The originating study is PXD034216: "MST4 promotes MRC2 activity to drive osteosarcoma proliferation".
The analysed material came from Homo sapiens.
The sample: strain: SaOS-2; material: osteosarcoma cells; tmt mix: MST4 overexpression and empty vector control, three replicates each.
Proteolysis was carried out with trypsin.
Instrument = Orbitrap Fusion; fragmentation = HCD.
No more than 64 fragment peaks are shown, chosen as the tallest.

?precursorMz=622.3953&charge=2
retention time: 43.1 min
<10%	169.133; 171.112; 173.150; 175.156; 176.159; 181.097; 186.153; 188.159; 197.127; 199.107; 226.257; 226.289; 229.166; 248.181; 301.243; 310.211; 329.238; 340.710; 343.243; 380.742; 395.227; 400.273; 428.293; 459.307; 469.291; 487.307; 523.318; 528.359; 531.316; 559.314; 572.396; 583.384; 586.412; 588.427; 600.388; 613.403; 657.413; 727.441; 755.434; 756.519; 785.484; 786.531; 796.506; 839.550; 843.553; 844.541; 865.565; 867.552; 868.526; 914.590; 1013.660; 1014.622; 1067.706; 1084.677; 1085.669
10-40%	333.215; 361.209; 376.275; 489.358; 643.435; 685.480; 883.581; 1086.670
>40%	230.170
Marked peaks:
376.275,y1
489.358,y2
588.427,y3
685.480,y4
343.243,y4++
786.531,y5
883.581,y6
361.209,b1
559.314,b3
755.434,b5
865.565,y6-H2O
333.215,a1
531.316,a3
727.441,a5
169.133,internal PV-CO
171.112,internal PT-CO
181.097,internal PT-H2O
197.127,internal PV
199.107,internal PT
310.211,internal PVI
395.227,internal PTPV
230.170,cleaved tag
Candidate peptides:
1) [TMT6plex]-MPTPVIK[TMT6plex] 99%
Monoisotopic mass: 1242.7776 Da
Error: -1.2 ppm
Explained intensity: 67%
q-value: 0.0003
Source protein: Fumarate hydratase, mitochondrial (FH, P07954)
Position in protein: 88-94
Taxon: Homo sapiens
Order not fixed by the main ion series: none